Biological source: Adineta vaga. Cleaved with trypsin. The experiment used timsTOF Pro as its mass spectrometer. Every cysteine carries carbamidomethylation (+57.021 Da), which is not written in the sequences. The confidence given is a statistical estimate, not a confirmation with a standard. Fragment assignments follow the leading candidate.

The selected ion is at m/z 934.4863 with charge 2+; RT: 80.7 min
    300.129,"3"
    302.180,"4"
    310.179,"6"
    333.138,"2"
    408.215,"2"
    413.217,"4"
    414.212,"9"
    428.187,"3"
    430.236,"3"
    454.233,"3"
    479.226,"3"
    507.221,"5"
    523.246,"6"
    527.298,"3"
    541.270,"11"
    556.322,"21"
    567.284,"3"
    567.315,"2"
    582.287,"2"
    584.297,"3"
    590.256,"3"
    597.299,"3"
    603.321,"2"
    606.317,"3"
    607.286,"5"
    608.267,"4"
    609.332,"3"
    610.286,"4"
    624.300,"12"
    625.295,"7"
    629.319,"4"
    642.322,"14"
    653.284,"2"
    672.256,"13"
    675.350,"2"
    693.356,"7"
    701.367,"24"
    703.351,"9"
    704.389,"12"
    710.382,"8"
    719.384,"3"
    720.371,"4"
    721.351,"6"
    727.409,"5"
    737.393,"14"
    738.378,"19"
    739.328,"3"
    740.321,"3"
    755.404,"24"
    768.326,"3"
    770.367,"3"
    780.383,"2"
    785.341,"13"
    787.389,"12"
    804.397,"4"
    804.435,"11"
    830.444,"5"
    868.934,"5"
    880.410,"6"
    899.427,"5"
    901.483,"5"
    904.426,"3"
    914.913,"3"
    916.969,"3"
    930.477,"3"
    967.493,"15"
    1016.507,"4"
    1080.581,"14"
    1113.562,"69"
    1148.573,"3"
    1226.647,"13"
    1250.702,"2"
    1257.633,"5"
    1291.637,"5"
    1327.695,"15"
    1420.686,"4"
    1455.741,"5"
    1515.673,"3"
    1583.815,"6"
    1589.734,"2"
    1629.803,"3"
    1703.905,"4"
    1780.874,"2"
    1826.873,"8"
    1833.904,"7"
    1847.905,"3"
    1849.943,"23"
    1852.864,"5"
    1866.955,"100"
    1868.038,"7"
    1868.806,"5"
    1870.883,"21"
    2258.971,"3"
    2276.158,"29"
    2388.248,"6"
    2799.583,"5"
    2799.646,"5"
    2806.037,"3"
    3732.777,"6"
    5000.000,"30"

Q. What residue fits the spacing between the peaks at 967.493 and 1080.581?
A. Here the gap is 113.088, a match for leucine or isoleucine (L/I) with its residue mass of 113.084.

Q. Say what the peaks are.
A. 310.179 (y(2)) | 701.367 (y(5)) | 901.483 (y(7)) | 1016.507 (y(8)) | 1113.562 (y(9)) | 1226.647 (y(10)) | 1327.695 (y(11)) | 1455.741 (y(12)) | 1583.815 (y(13)) | 413.217 (b(4)) | 541.270 (b(5)) | 642.322 (b(6)) | 755.404 (b(7)) | 967.493 (b(9)) | 1080.581 (b(10)) | 719.384 (y(12)-H2O++) | 868.934 (y(15)-H2O++) | 625.295 (b(6)-NH3) | 737.393 (b(7)-H2O) | 738.378 (b(7)-NH3) | 727.409 (a(7)) | 300.129 (int GNQ) | 428.187 (int GNQQ) | 479.226 (int SPFF)

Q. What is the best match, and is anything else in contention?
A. IGNQQTLPDLSPFFYK
Assignment confidence: 99%

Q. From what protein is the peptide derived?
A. UBR-type domain-containing protein (EDS130_LOCUS17838, A0A814L2P8, Adineta ricciae), residues 2869 to 2884; it is shared, with other genes numbering 1.

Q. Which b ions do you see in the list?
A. b4, b5, b6, b7, b9 and b10.

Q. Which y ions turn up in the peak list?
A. y2, y5, y7, y8, y9, y10, y11, y12 and y13.